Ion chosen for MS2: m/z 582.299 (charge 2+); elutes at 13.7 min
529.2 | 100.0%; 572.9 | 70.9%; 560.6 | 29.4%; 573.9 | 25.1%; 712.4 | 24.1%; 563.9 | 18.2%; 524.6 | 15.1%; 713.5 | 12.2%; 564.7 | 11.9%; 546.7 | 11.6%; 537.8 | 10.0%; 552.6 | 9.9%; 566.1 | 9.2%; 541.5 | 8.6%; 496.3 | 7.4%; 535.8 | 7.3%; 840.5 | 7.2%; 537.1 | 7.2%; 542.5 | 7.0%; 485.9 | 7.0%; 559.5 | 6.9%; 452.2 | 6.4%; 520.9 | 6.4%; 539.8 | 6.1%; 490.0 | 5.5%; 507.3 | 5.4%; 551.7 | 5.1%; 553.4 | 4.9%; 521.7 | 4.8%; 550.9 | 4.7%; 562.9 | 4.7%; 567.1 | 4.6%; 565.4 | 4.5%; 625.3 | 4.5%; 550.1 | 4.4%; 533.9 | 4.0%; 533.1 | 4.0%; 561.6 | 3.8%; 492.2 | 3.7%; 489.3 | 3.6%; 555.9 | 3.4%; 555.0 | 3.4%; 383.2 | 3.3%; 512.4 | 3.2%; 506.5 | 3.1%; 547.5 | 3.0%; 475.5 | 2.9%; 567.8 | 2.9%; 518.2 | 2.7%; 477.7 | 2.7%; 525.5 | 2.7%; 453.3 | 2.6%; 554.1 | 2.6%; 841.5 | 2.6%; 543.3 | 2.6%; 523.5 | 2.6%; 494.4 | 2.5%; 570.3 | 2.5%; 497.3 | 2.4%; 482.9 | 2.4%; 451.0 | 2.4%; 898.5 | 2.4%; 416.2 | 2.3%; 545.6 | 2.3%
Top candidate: DAHKSE(me)VAHR (65%); else something unlisted (35%)
Labelled peaks: {"y3": 383.2, "b4": 452.2, "b4 isotope": 453.3, "prec-H2O^2": 572.9, "y5": 625.3, "y6": 712.4, "y6 isotope": 713.5, "y7": 840.5, "y7 isotope": 841.5}

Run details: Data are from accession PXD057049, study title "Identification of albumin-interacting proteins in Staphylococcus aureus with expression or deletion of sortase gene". The biological source of the sample is Staphylococcus aureus. Sample details: genotype: srtA deletion; treatment: albumin bait; extract: albumin pull-down. Protease: trypsin. The instrument was LTQ Orbitrap Elite, and the fragmentation method was CID. Fragment tolerance: 0.5 m/z.